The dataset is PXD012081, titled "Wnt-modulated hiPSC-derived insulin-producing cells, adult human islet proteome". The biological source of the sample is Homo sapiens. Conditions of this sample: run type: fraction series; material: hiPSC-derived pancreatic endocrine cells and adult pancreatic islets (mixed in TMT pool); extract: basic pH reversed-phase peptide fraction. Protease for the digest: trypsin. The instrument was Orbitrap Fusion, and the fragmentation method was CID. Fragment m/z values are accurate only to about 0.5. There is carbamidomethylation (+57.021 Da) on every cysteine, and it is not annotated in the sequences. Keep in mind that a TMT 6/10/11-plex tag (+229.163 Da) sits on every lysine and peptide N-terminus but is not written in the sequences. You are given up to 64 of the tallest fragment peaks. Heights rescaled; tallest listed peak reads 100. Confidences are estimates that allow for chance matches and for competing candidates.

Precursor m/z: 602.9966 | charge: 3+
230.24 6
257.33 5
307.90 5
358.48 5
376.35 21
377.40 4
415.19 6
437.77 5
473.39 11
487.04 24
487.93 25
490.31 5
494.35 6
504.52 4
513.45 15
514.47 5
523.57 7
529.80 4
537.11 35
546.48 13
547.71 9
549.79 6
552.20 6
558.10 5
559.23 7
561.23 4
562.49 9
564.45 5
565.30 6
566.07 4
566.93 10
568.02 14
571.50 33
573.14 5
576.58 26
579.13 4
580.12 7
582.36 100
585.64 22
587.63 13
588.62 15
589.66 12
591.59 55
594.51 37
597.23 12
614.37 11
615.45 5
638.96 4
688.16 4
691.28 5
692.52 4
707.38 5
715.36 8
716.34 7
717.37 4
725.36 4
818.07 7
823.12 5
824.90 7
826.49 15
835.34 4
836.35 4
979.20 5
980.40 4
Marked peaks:
376.35,y1
377.40,y1 isotope
490.31,b7++
513.45,y2
514.47,y2 isotope
562.49,b3
588.62,b9-H2O++
614.37,y3
615.45,y3 isotope
691.28,b4
715.36,y4
Proposed peptide: AFNESSNLTTHK (90%)
Modified residues: only the fixed ones
Mass error: +0.1 ppm
Matched intensity: 14%
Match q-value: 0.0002
Neutral mass: 1805.968 Da
Order taken from the database: A1-N3, S5-N7